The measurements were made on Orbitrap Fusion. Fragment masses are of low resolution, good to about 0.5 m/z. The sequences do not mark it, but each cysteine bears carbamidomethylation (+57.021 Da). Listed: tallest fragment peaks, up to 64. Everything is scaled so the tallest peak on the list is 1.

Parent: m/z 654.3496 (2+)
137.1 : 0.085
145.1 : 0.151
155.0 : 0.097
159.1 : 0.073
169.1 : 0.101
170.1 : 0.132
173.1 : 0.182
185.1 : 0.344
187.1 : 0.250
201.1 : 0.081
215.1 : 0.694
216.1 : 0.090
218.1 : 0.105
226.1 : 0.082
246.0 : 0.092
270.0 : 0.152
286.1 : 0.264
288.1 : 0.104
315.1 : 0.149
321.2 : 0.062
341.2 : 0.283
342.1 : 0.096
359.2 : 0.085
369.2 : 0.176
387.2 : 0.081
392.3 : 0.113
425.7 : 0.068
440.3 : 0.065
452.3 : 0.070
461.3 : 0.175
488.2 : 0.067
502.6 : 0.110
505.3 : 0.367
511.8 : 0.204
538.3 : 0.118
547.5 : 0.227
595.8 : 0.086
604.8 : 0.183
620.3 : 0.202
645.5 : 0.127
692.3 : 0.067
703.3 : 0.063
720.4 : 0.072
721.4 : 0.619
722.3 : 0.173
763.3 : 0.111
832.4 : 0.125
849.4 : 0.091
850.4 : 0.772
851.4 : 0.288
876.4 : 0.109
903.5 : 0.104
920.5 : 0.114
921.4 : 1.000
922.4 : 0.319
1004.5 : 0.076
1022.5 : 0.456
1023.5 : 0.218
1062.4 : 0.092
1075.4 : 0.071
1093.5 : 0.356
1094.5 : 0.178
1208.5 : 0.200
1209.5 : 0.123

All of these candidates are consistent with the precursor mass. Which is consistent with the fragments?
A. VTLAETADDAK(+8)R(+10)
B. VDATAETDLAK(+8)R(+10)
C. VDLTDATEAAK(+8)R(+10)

VDATAETDLAK(+8)R(+10), candidate B.

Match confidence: 99%
Ions assigned:
185.1	y1
187.1	a2
215.1	b2
286.1	b3
321.2	y2
359.2	a4
369.2	b4-18
387.2	b4
392.3	y3
425.7	y7^2+
440.3	b5-18
452.3	y8-18^2+
461.3	y8^2+
488.2	y4-17
505.3	y4
511.8	y9^2+
547.5	y10^2+
604.8	y11^2+
620.3	y5
645.5	prec-18^2+
703.3	y6-18
721.4	y6
722.3	y6 isotope
832.4	y7-18
850.4	y7
851.4	y7 isotope
903.5	y8-18
921.4	y8
922.4	y8 isotope
1004.5	y9-18
1022.5	y9
1023.5	y9 isotope
1075.4	y10-18
1093.5	y10
1094.5	y10 isotope
1208.5	y11
1209.5	y11 isotope